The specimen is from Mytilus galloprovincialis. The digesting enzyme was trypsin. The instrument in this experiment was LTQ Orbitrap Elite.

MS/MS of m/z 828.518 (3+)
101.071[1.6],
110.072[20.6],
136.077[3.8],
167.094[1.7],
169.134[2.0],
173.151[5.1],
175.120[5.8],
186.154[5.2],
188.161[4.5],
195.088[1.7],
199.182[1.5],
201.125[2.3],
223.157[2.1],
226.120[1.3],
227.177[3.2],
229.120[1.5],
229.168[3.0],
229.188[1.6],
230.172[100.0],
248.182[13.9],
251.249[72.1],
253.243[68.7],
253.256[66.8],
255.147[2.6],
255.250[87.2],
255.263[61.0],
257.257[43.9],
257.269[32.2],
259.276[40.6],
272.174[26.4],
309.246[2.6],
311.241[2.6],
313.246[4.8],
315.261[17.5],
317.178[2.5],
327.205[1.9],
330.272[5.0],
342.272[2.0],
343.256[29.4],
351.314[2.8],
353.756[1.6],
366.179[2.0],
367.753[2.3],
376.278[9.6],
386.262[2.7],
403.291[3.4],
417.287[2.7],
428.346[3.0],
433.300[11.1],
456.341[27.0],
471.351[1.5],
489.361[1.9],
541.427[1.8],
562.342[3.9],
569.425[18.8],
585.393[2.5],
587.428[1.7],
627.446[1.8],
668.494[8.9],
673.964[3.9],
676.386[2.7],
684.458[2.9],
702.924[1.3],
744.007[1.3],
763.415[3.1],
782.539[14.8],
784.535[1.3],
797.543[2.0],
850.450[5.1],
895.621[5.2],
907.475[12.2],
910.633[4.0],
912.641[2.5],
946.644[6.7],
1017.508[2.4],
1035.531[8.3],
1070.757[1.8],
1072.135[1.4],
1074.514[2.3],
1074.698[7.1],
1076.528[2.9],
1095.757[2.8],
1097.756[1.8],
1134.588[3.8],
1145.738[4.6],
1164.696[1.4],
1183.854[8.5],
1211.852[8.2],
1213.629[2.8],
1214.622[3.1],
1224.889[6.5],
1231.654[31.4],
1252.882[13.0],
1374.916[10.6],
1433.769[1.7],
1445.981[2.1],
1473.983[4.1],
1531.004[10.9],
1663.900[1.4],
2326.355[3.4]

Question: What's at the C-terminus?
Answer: That is lysine (K).

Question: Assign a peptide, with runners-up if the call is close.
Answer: (tmt)-IIIVNLK(tmt)PVQGSSNEGK(tmt)
Confidence: confident

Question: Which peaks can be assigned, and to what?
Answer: imm(Q) 101.071, cleaved tag 230.172, a1 315.261, int(IVN) 327.205, b1 343.256, y1 376.278, a2 428.346, y2 433.300, b2 456.341, a3 541.427, y3 562.342, b3 569.425, int(NLK(tmt)) 585.393, b4 668.494, y4 676.386, y5 763.415, b5 782.539, y6 850.450, b6 895.621, y7 907.475, y8 1035.531, y10-NH3 1214.622, a7 1224.889, y10 1231.654, b7 1252.882

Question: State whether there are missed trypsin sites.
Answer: None were missed.

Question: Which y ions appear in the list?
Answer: y1, y2, y3, y4, y5, y6, y7, y8 and y10.

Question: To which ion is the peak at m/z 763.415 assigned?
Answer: The peak at m/z 763.415 comes from y5, that is, the last 5 residues (SNEGK), charge 1+.